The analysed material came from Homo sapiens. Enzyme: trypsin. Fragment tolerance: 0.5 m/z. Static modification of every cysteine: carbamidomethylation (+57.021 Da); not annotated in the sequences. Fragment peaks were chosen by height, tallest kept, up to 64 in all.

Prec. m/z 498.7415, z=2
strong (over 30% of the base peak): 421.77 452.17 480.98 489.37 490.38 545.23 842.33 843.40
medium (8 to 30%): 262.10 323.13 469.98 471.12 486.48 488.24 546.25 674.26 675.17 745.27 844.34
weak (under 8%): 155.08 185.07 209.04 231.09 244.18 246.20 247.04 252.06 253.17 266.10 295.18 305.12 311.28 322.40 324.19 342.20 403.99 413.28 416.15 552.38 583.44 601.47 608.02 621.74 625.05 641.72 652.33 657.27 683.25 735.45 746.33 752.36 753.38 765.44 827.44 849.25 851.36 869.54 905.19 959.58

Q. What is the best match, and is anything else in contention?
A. GPPAEGPESR
Probability: 0.99

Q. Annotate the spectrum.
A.
m/z 155.08: b2
m/z 252.06: b3
m/z 262.10: y2
m/z 295.18: a4
m/z 305.12: b4-18
m/z 323.13: b4
m/z 421.77: y8^2
m/z 452.17: b5
m/z 488.24: y4
m/z 489.37: precursor-18^2
m/z 545.23: y5
m/z 546.25: y5+i
m/z 657.27: y6-17
m/z 674.26: y6
m/z 675.17: y6+i
m/z 745.27: y7
m/z 746.33: y7+i
m/z 842.33: y8
m/z 843.40: y8+i